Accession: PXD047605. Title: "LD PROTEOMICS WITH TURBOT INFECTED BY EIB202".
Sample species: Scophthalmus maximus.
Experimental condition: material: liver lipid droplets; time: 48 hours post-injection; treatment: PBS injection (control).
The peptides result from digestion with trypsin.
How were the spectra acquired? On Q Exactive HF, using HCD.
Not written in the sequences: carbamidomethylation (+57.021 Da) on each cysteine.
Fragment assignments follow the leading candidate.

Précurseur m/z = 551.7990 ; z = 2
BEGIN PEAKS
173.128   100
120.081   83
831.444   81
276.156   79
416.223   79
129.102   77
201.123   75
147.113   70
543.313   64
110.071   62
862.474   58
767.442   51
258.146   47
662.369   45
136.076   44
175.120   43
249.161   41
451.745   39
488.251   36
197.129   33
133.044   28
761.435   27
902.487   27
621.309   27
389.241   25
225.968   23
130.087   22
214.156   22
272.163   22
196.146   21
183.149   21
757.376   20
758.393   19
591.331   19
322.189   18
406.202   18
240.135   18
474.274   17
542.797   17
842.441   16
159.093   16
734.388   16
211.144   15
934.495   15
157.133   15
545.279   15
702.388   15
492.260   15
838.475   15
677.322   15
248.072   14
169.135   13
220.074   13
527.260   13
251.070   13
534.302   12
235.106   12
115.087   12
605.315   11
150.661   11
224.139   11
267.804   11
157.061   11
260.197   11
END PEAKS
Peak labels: a2 = 173.128; y1 = 175.120; b2 = 201.123; b3 = 272.163; y7++ = 416.223; y8++ = 451.745; y4 = 474.274; p-H2O++ = 542.797; y5 = 621.309; y6 = 734.388; y7-CH4SO = 767.442; y7 = 831.444; y8 = 902.487
Call: SLAPLM(ox)AEVR
Match probability: 0.99
Elemental formula: C47H83N13O15S
Error: -1.6 ppm
Bond coverage: 6 of 9
Order not fixed by the main ion series: S1-L2, A7-V9